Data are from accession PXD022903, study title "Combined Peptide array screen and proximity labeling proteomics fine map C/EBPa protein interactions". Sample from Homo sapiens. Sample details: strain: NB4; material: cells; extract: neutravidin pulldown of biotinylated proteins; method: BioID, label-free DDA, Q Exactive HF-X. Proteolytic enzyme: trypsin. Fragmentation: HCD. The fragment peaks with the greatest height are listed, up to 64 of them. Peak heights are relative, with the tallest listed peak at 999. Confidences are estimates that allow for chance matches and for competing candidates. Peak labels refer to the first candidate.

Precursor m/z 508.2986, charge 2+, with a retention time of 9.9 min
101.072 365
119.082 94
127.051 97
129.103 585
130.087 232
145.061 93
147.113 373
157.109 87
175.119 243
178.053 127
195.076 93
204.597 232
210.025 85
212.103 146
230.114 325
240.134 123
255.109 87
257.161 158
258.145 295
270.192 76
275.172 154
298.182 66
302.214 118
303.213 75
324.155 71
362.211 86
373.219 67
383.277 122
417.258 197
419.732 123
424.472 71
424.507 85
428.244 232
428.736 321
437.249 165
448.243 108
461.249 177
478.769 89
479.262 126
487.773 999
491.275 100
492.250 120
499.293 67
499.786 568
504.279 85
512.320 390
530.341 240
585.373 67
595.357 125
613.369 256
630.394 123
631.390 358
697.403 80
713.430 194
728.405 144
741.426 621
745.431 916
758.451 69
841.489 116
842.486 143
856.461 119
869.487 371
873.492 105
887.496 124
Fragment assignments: 101.07 imm(Q); 129.10 y(1)-H2O; 130.09 y(1)-NH3; 147.11 y(1); 257.16 y(2)-H2O; 258.15 y(2)-NH3; 270.19 b(2); 275.17 y(2); 298.18 b(5)-H2O(2+); 362.21 b(6)-H2O(2+); 383.28 b(3); 499.29 p-H2O(2+); 499.79 p-NH3(2+); 504.28 y(4); 512.32 b(4); 585.37 a(5); 595.36 b(5)-H2O; 613.37 b(5); 713.43 a(6); 741.43 b(6); 841.49 a(7); 869.49 b(7)
Best candidate: RILETQQK, probability 0.99
PTMs: none | Formula: C43H78N14O14 | Monoisotopic mass: 1014.5822 Da | Precursor error: +0.4 ppm | Explained intensity: 42% | Bond coverage: 6 of 7 | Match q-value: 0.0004 | From protein: CCAAT/enhancer-binding protein epsilon (CEBPE, Q15744) | Neutral mass: 1014.583 Da | Order not fixed by the main ion series: R1-I2